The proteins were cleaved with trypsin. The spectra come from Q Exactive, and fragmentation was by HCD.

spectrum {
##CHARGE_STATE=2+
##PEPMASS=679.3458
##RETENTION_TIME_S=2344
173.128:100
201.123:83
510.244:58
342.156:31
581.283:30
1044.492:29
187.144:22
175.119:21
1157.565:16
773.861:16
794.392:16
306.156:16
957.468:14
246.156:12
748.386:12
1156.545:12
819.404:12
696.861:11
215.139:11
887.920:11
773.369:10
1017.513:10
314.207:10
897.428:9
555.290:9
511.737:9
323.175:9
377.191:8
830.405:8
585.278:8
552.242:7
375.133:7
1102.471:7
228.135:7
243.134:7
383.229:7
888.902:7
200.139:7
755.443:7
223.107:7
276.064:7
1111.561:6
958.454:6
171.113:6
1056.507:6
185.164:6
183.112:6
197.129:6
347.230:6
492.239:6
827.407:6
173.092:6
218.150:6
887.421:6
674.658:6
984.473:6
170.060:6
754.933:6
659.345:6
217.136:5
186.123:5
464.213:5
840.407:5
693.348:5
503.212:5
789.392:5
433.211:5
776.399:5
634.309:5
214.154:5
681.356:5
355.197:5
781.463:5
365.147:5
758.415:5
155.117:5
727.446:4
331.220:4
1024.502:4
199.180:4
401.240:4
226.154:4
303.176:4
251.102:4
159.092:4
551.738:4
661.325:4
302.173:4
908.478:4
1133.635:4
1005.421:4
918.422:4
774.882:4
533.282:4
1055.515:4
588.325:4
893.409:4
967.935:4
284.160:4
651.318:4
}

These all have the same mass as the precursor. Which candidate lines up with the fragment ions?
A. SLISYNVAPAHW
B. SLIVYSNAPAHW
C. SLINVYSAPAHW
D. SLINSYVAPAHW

Choice A (SLISYNVAPAHW). Count the b and y ions that match: 10 for A, 7 for B, 7 for C and 7 for D.

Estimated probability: 0.99
Fragment annotation:
173.128: a2
201.123: b2
510.244: y4
342.156: y2
581.283: y5
1044.492: y9
1157.565: y10
794.392: y7
306.156: int. PAH
957.468: y8
314.207: b3
377.191: int. APAH
383.229: b4-H2O
223.107: int. SY-CO
171.113: int. VA
183.112: b2-H2O
492.239: y4-H2O
464.213: int. SYNV
365.147: int. SYN
401.240: b4
251.102: int. SY
159.092: immonium W
661.325: b6-NH3